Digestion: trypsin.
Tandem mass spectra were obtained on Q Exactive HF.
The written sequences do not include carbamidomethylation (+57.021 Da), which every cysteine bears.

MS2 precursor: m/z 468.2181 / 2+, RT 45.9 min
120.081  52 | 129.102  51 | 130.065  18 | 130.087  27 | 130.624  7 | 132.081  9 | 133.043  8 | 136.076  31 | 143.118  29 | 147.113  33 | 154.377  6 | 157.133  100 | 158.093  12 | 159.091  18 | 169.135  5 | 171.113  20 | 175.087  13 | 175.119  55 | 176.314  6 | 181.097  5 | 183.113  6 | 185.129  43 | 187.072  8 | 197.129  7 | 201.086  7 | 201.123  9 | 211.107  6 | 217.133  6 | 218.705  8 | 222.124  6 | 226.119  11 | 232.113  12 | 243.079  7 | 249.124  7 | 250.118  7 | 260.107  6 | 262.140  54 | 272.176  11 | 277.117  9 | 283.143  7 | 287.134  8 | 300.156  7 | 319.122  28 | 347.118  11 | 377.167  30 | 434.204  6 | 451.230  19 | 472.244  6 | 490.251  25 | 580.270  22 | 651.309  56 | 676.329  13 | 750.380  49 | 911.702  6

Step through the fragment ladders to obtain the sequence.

Converting the precursor at m/z 468.2181 (2+) to neutral mass gives 934.422 Da.

y ladder, read from the C-terminal end, beginning with water plus a proton (19.018):
y1 147.113: +128.095 = K
y2 262.140: +115.027 = D
y3 377.167: +115.027 = D
y4 490.251: +113.084 = L/I
y5 676.329: +186.078 = W
Final y -> MH+: 259.10 = a gap that could be C(+57.02) + V, or M + Q

These steps get as far as [259.10]WLDDK, leaving the gaps open. L is written for L/I.

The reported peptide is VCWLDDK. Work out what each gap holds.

The gap of 259.10 is VC[+57.0215], calculated 259.099.
The peptide's calculated mass is 934.422 Da.

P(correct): 99%
Interpreted peaks: 147.113: y1 | 262.140: y2 | 377.167: y3 | 490.251: y4 | 676.329: y5 | 260.107: b2 | 129.102: y1-H2O | 130.087: y1-NH3 | 472.244: y4-H2O | 232.113: a2 | 133.043: Imm-C(cam) | 159.091: Imm-W